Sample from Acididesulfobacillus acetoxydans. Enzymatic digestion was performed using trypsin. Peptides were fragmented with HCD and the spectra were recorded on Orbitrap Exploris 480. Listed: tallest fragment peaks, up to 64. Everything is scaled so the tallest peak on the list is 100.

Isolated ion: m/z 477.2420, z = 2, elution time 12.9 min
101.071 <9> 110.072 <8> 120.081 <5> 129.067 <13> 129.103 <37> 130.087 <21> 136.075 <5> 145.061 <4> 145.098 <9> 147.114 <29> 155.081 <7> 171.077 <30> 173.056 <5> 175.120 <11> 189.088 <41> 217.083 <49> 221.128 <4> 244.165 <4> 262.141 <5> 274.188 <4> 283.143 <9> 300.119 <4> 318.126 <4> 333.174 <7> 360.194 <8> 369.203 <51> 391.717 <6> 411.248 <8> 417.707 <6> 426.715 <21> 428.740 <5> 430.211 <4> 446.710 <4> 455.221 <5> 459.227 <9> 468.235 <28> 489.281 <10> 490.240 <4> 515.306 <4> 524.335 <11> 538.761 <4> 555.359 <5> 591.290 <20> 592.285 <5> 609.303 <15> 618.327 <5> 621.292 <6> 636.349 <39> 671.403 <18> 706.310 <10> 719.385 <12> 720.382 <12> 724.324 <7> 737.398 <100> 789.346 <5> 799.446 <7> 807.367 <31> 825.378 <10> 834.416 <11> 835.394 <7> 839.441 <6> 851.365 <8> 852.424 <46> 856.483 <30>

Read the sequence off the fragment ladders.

The precursor is at m/z 477.2420, its charge is 2+, and its neutral mass is 952.469 Da.

With water plus a proton (19.018) as the starting point, the y ladder from the C-terminus reads:
y1 147.114: +128.096 = K
y2 262.141: +115.027 = D
y4 489.281: +227.140 = a gap that fits A + R, or L/I + N, or Q + V (order open)
y5 636.349: +147.068 = F
y6 737.398: +101.049 = T
y7 852.424: +115.026 = D
Beyond the last y ion, up to the whole peptide (MH+): 101.05 = T

Beginning at a proton (1.007), read the b ions from the N-terminus:
b2 217.083: +216.076 = a gap that fits C + L/I, or D + T, or E + S (order open)
b(n) 807.367: +590.284 = a stretch of undetermined residues
Step from the last b ion to MH+ less water: 128.10 = K

Combined: TDTF[227.140]DK. These steps give only the mass of each gap.

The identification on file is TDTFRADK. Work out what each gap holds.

227.140 = RA (calculated 227.138)
Total: 952.461 Da calculated, 952.469 Da from the precursor.

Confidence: almost certain
Fragment ions:
737.398 y6
369.203 y6++
217.083 b2
852.424 y7
189.088 a2
636.349 y5
129.103 y1-H2O
807.367 b7
147.114 y1
468.235 p-H2O++
130.087 y1-NH3
426.715 y7++
719.385 y6-H2O
834.416 y7-H2O
489.281 y4
360.194 y6-H2O++
835.394 y7-NH3
417.707 y7-H2O++
262.141 y2
120.081 F immonium
300.119 b3-H2O
490.240 int FRAD